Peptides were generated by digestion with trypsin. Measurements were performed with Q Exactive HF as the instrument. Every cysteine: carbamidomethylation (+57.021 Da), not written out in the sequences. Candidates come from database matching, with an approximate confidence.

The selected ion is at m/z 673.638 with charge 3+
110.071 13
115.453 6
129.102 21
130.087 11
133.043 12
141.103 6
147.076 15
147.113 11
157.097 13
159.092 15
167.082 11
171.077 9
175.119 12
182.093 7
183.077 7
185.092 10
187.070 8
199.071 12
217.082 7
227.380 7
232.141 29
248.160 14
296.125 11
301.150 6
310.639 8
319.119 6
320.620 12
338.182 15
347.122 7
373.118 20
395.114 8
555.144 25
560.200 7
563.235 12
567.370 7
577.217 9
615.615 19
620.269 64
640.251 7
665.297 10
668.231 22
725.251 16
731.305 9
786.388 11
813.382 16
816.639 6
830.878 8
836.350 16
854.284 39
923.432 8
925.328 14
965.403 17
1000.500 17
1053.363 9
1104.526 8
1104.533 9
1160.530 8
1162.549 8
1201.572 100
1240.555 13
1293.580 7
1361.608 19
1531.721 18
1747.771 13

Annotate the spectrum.
1201.572,y11
232.141,y2
1361.608,y12
615.615,y17+++
1531.721,y14
813.382,y7
338.182,int(HIS)
147.076,a2
110.071,imm(H)
1747.771,y16
175.119,y1
133.043,imm(C(cam))
563.235,y5
830.878,y15++
1104.526,y10

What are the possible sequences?
1) SSPSEGLCPPGHHISEDGR, confident